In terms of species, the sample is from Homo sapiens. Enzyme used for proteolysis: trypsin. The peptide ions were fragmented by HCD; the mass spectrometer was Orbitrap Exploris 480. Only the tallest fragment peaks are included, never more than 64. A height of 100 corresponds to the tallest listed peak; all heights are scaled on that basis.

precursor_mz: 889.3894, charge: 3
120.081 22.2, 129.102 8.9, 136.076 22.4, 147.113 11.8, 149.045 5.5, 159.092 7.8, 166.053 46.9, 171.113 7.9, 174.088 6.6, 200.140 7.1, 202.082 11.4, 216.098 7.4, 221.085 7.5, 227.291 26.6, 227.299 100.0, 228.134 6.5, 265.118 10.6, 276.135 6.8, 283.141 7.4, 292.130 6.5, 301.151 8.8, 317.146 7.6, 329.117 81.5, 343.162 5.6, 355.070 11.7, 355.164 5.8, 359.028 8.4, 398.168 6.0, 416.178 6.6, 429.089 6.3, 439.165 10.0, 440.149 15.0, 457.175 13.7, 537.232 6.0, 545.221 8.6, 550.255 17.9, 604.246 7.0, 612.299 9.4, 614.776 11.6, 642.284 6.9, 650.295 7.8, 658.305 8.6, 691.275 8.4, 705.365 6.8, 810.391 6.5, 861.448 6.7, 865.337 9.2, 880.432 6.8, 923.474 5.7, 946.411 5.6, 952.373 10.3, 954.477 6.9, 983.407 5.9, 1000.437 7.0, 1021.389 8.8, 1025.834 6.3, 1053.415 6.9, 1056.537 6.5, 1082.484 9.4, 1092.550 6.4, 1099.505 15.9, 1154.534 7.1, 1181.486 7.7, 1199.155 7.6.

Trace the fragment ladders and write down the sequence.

The precursor appears at m/z 889.3894 with charge 3+; its neutral mass is 2665.146 Da.

y-ion ladder, read starting at the C-terminus, from H2O plus a proton (19.018):
y1 166.053: +147.035 = M(+15.99)
y2 329.117: +163.064 = Y
y3 457.175: +128.058 = Q
y4 604.246: +147.071 = F
y5 691.275: +87.029 = S
y7 865.337: +174.062 = a gap, perhaps A + C, or S + S
y8 952.373: +87.036 = S
y9 1053.415: +101.042 = T
y10 1181.486: +128.071 = Q
From the last y ion to the whole peptide (MH+): 1484.67 = an open gap

b series, read from the N-terminus, beginning at a proton (1.007):
b2 202.082: +201.075 = a gap, perhaps N + S
b3 301.151: +99.069 = V
b4 416.178: +115.027 = D
b5 545.221: +129.043 = E
b6 658.305: +113.084 = L/I
b ion 1000.437: +342.132 = an open gap
b ion 1099.505: +99.068 = V

Given the precursor mass, the b ion at 1099.505 and the y ion at 1181.486 break bonds that are 386.17 apart: an open gap

These steps get as far as [201.075]VDEL[342.132]V[386.17]QTS[174.062]SFQYM[Oxidation], leaving the gaps open. Mass does not tell L from I, so L stands for either.

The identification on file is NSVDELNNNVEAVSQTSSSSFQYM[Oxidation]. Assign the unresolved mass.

201.075 Da is NS, whose residues add up to 201.075.
342.132 Da is NNN, whose residues add up to 342.129.
386.17 Da is EAVS, whose residues add up to 386.180.
174.062 Da is SS, whose residues add up to 174.064.
Calculated mass 2665.145 Da; observed 2665.146 Da.

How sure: 0.99
Peak labels: imm(F) at 120.08; imm(Y) at 136.08; y1 at 166.05; AV internal at 171.11; a2 at 174.09; LN-CO internal at 200.14; b2 at 202.08; SQ internal at 216.10; LN internal at 228.13; y2-CH4SO at 265.12; FQ internal at 276.14; b3-H2O at 283.14; QY internal at 292.13; b3 at 301.15; SQT internal at 317.15; y2 at 329.12; NVE internal at 343.16; b4-H2O at 398.17; b4 at 416.18; y3-H2O at 439.17; y3-NH3 at 440.15; y3 at 457.18; b5 at 545.22; y4 at 604.25; b6 at 658.31; y5 at 691.28; y7 at 865.34; y8 at 952.37; b9-NH3 at 983.41; b9 at 1000.44; y9 at 1053.42; b10-NH3 at 1082.48; b10 at 1099.51; y10 at 1181.49